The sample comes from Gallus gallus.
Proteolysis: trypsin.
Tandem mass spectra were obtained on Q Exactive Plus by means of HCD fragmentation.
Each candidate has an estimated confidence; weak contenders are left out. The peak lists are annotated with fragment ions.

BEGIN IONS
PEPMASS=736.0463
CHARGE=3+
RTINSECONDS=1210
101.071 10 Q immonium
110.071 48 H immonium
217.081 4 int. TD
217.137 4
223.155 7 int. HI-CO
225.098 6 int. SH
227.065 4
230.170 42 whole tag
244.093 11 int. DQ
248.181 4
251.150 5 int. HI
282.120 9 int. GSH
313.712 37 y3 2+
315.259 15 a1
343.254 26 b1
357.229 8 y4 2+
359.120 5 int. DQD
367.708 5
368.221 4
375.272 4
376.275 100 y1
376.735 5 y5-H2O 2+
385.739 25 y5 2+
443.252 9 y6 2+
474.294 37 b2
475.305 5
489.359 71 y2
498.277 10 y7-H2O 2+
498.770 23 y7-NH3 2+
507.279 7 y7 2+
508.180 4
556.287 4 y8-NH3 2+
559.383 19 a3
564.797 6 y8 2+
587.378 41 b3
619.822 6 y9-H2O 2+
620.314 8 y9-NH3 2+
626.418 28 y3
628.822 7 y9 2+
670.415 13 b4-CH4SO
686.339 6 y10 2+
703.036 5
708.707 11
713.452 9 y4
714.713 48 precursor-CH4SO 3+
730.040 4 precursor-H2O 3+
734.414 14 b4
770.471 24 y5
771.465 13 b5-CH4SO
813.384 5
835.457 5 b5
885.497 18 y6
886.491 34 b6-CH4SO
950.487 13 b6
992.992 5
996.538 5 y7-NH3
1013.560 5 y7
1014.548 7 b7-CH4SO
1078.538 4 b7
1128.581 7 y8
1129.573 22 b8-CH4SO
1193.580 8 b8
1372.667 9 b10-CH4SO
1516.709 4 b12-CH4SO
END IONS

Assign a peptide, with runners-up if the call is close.
(+229.16)-IMIM(+15.99)TDQDQDGSHIK(+229.16)
Certainty: secure, 99%
Not ruled out: none found

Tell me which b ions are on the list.
b1, b2, b3, b4, b5, b6, b7 and b8.

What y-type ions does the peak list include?
y1, y2, y3, y4, y5, y6, y7, y8, y9 and y10.